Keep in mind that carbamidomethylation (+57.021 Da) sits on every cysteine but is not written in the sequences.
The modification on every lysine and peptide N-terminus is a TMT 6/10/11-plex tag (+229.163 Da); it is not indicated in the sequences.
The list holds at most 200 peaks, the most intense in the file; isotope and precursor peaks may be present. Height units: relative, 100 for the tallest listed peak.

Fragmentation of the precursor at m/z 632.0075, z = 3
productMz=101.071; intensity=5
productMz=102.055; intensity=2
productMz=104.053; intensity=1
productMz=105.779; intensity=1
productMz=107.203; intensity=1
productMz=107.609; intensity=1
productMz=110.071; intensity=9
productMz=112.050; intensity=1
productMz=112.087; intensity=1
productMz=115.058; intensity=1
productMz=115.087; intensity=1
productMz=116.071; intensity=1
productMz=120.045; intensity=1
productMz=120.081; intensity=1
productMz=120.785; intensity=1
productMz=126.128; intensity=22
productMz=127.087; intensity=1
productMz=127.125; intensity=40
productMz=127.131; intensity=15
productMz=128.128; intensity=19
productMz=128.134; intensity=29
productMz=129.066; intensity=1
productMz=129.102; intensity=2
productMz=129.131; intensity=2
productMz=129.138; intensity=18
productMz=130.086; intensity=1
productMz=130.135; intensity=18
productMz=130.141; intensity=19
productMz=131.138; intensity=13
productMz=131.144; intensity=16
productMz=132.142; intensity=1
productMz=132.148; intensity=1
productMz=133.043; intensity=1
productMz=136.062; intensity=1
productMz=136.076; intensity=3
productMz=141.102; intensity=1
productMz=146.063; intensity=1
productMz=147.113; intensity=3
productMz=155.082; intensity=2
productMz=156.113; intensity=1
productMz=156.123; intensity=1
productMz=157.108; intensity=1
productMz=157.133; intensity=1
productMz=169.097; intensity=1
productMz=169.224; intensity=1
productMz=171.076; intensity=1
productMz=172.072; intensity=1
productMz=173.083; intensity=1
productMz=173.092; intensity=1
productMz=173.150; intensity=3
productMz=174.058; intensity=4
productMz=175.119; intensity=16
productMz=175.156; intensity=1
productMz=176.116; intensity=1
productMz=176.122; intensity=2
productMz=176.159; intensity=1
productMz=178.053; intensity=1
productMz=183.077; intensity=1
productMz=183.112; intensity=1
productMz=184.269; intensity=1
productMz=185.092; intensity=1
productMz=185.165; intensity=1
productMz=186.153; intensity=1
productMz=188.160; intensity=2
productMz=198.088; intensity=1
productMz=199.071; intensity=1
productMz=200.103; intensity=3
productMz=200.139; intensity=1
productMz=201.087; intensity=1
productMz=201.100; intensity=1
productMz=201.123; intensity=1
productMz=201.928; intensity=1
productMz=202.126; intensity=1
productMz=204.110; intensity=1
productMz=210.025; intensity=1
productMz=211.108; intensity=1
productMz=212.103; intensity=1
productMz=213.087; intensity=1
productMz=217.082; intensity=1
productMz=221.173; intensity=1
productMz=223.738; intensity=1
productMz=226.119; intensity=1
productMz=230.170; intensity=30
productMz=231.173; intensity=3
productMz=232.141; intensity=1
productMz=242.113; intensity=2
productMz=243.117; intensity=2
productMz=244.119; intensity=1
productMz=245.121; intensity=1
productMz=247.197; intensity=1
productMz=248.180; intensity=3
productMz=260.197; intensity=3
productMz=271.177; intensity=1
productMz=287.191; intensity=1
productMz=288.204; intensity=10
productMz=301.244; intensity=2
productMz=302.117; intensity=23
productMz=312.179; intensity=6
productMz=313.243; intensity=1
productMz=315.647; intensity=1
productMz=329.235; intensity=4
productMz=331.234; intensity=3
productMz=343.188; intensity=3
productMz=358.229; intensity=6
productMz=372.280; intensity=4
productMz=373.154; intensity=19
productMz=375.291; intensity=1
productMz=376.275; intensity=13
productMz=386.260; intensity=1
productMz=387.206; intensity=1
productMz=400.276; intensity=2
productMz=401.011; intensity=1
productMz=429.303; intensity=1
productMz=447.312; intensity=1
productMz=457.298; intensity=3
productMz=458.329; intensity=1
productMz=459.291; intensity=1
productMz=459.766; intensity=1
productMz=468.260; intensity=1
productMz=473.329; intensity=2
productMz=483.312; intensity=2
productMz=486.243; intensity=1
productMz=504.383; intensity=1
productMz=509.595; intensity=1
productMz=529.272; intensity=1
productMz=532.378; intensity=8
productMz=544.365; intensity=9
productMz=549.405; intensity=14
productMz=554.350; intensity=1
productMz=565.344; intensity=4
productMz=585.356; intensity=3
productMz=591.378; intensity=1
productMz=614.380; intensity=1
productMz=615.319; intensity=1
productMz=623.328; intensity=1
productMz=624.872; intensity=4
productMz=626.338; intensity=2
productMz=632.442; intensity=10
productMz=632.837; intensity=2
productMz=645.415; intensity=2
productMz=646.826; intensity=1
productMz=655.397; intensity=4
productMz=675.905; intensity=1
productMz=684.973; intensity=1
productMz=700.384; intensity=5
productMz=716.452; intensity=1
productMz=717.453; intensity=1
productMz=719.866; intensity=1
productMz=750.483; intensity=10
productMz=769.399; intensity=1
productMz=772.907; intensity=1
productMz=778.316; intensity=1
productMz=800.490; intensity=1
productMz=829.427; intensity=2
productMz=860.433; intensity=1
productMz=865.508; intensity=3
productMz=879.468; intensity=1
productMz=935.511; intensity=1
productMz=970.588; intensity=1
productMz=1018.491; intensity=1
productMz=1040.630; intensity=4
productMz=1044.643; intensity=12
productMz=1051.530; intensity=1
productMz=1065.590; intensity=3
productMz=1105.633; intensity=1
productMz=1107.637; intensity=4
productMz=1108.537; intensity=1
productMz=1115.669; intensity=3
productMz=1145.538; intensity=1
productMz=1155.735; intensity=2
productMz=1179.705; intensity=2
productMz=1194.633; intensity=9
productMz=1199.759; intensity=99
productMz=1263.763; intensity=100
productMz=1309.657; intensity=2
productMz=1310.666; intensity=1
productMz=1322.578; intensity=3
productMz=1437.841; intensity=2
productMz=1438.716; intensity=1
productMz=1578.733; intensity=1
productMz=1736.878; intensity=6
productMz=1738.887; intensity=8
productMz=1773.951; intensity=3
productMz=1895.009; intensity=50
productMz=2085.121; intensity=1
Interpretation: QVQN(deam)EAEDAKFR [fairly confident]
Modified residues: deamidation on N4
Calculated monoisotopic mass: 1892.9998 Da
Mass error: +0.5 ppm
Matched intensity: 37%
Bonds covered: 8 of 11
From protein: Isoform long of Serine protease inhibitor Kazal-type 5 (SPINK5, Q9NQ38-3)
Position in protein: 918-929
Taxon: Homo sapiens
Neutral mass: 1893.001 Da
Annotation:
127.13 → tag reporter
230.17 → cleaved tag
128.13 → tag reporter
126.13 → tag reporter
128.13 → tag reporter
130.14 → tag reporter
130.14 → tag reporter
129.14 → tag reporter
131.14 → tag reporter
175.12 → y1
127.13 → tag reporter
131.14 → tag reporter
750.48 → y4
1194.63 → y8
358.23 → b1
700.38 → b4
101.07 → Q immonium
231.17 → cleaved tag isotope
457.30 → b2
865.51 → y5
1065.59 → y7
585.36 → b3
129.13 → tag reporter
102.06 → E immonium
176.12 → y1 isotope
829.43 → b5
1309.66 → y9
626.34 → precursor-NH3 3+
112.09 → R-NH3 immonium
429.30 → a2
120.08 → F immonium
1310.67 → y9 isotope
132.14 → tag reporter isotope
646.83 → y9-NH3 2+
157.11 → y1-H2O
132.15 → tag reporter isotope

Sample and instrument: Material from Homo sapiens was analysed. Recorded for this sample: material: esophageal biopsy; multiplexed: Barrett's esophagus, paired adjacent normal and non-Barrett's control biopsies. Proteolysis was carried out with trypsin. The instrument was Q Exactive HF-X. Processing: isotope clusters collapsed and converted to charge 1; other peaks left as measured.